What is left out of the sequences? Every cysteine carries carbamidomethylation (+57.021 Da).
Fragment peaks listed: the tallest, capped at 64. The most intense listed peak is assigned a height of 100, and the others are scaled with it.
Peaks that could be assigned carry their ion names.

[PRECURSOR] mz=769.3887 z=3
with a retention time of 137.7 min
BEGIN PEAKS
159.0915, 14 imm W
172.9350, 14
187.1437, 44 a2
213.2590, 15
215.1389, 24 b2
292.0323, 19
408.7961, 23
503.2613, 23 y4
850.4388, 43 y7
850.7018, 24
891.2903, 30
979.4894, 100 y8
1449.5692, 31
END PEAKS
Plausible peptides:
- TLEQSQWLNQVESFIAEQR | possible
Measured neutral mass: 2305.144 Da

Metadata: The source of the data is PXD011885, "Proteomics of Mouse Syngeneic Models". The sample originates from Mus musculus. The protease here was trypsin. The instrument in this experiment was Q Exactive; ions were fragmented by HCD.